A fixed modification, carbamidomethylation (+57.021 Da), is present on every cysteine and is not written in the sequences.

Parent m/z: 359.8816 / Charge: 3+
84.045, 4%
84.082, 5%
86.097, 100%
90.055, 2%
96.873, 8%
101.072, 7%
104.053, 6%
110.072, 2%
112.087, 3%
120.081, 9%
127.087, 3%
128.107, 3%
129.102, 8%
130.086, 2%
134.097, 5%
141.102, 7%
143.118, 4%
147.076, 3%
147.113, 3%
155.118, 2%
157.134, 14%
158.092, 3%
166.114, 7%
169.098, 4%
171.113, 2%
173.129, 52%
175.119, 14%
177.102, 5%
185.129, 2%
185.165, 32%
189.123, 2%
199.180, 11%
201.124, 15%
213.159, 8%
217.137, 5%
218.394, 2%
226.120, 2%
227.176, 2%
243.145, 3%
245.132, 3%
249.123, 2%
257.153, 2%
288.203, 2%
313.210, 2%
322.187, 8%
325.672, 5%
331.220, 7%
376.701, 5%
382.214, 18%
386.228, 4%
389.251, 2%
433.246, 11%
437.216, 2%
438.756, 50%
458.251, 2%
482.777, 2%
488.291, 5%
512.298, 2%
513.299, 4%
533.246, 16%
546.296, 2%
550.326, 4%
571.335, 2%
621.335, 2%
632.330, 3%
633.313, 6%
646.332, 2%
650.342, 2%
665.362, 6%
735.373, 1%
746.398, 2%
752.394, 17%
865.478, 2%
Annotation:
175.119	y1 +R
331.220	y2 +R
166.114	y2(2+)
650.342	y5 +GFD
325.672	y5(2+)
382.214	y6(2+) +I
438.756	y7(2+) +I
488.291	y8(2+) +V
201.124	b2 +TV
158.092	y1-NH3
313.210	y2-H2O
632.330	y5-H2O
633.313	y5-NH3
173.129	a2
143.118	internal-IG-CO
171.113	internal-IG
185.165	internal-VI-CO
199.180	internal-II-CO
213.159	internal-VI
227.176	internal-II
86.097	imm. L/I
112.087	imm. R-NH3
120.081	imm. F
Proposed sequence: TVIIGFDRR as its M+1 isotope [moderate]; VLIFDTTLR [very low]
Another sequence also explains some of the peaks.
Observed mass: 1076.623 Da (M+1 peak)

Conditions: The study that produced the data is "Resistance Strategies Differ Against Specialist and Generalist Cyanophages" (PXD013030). Conditions of this sample: organism: Synechococcus; treatment: cyanophage infection. Proteolytic enzyme: trypsin. Mass spectrometer: Q Exactive. Fragmentation method: HCD.